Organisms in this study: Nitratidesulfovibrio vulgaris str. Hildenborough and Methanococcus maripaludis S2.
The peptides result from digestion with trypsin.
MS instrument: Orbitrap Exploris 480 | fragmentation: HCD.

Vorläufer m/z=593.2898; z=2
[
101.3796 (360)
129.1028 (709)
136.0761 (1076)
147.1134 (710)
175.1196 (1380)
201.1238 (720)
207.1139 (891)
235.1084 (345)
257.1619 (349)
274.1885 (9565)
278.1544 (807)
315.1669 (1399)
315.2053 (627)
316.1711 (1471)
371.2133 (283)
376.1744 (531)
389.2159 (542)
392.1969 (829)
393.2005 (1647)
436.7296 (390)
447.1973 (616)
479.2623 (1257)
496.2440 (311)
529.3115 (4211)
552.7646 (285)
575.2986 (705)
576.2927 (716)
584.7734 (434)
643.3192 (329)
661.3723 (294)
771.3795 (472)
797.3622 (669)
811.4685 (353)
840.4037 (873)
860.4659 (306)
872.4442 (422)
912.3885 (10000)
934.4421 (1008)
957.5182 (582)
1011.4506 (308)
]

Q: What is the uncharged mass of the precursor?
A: The calculation (m/z − 1.00728) × 2 returns 1184.565 Da.

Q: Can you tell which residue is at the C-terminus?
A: Arginine [R].

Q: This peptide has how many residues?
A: Residue count: 9.

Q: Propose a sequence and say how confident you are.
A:
- AYYQRDDVR	almost certain

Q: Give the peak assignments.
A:
m/z 912.39: b7
m/z 274.19: y2
m/z 175.12: y1
m/z 136.08: Imm-Y
m/z 934.44: y7-NH3
m/z 207.11: a2
m/z 797.36: b6
m/z 389.22: y3
m/z 771.38: y6-NH3
m/z 584.77: precursor-NH3^2
m/z 257.16: y2-NH3
m/z 235.11: b2
m/z 643.32: y5-NH3
m/z 1011.45: b8